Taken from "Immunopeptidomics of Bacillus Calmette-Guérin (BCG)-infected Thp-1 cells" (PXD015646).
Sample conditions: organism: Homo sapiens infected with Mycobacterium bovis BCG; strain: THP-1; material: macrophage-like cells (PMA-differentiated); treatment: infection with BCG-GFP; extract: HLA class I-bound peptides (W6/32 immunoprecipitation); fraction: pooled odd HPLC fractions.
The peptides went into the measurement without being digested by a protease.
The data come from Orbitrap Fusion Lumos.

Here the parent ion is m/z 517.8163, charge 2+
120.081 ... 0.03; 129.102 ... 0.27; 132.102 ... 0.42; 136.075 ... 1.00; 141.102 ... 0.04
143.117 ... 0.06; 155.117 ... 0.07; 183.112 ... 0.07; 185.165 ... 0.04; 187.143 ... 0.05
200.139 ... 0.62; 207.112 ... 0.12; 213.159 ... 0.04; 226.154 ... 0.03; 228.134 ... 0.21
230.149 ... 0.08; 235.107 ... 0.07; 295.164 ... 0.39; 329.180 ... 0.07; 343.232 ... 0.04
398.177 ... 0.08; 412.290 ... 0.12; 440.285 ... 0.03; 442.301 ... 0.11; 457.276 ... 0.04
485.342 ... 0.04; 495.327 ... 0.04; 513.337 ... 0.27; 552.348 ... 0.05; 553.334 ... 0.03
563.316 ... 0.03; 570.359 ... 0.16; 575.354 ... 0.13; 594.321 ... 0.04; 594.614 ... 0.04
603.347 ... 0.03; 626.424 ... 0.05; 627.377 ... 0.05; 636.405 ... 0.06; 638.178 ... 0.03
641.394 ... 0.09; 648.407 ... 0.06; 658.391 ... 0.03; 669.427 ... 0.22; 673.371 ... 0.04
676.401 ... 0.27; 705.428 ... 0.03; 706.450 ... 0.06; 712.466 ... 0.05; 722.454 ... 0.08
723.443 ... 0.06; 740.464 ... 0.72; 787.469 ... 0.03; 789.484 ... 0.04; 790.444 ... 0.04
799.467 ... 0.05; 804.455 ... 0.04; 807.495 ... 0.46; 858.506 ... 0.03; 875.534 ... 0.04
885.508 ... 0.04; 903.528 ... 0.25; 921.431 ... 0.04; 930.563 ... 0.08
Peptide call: NLTKIVAYL
Match confidence: very strong, 99%
Modifications: none; Elemental formula: C49H83N11O13; Error: +0.8 ppm; Intensity explained: 70%; Observed mass: 1033.618 Da
Peak identities: 132.102 = y1, 136.075 = imm(Y), 185.165 = IV-CO internal, 200.139 = a2, 207.112 = AY-CO internal, 213.159 = IV internal, 228.134 = b2, 230.149 = TK internal, 235.107 = AY internal, 295.164 = y2, 329.180 = b3, 343.232 = LTK internal, 412.290 = KIVA internal, 442.301 = TKIV internal, 457.276 = b4, 552.348 = b5-H2O, 553.334 = b5-NH3, 570.359 = b5, 669.427 = b6, 706.450 = y6, 712.466 = a7, 722.454 = b7-H2O, 723.443 = b7-NH3, 740.464 = b7, 789.484 = y7-H2O, 807.495 = y7, 875.534 = a8, 885.508 = b8-H2O, 903.528 = b8